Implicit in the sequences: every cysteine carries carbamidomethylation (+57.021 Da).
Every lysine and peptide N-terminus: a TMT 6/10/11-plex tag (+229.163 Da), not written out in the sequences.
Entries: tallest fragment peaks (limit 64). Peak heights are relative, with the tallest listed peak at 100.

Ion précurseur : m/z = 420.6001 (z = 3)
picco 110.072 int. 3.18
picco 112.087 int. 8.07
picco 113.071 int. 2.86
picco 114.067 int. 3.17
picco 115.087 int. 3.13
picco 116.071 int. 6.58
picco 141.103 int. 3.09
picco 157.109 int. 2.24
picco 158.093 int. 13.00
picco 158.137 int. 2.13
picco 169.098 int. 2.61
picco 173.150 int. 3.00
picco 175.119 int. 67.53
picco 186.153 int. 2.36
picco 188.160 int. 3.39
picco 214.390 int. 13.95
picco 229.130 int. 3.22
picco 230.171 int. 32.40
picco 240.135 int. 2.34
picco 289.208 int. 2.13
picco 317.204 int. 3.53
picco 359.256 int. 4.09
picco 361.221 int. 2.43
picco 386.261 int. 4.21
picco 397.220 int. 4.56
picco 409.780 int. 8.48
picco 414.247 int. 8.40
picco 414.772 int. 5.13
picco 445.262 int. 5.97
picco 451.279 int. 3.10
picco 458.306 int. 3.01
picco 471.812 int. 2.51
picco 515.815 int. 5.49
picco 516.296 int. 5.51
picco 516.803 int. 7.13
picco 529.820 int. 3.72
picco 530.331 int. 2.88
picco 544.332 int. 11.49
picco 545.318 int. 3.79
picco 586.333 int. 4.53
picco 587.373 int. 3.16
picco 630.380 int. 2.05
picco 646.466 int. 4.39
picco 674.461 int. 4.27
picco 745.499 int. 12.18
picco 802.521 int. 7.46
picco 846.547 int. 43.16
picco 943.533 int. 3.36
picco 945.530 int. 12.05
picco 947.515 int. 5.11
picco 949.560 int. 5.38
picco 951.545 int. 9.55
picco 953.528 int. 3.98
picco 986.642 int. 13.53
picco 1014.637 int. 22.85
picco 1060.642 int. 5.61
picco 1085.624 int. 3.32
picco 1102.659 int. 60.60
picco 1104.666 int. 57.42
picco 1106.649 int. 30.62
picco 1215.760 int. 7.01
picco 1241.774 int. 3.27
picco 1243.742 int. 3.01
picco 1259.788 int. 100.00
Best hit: SKATPAAR (0.99)
Monoisotopic mass: 1258.7763 Da | Mass error: +1.7 ppm | Bond coverage: 6 of 7 | Measured neutral mass: 1258.778 Da | Order taken from the database: P5-A6
Interpreted peaks:
y1	175.12
y4	414.25
y6	586.33
b1	317.20
b2	674.46
b3	745.50
b4	846.55
b6	1014.64
y1-H2O	157.11
y1-NH3	158.09
y2-NH3	229.13
y4-NH3	397.22
b4-H2O++	414.77
a1	289.21
a2	646.47
a6	986.64
parent	1259.79
internal-PAA	240.14
imm(R-NH3)	112.09
whole tag	230.17

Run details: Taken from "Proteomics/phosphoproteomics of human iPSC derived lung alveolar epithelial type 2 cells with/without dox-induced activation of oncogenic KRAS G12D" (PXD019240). The sample comes from Homo sapiens. Sample conditions: strain: iPSC line with NKX2-1 GFP and SFTPC tdTomato reporters; material: iPSC-derived alveolar epithelial type 2 cells; genotype: doxycycline-inducible KRAS G12D in AAVS1; extract: whole proteome; tmt mix: doxycycline vs vehicle. The enzyme used for digestion was trypsin. These spectra were measured on Q Exactive HF-X. Fragments with a clear isotope pattern were recalculated as singly charged ions.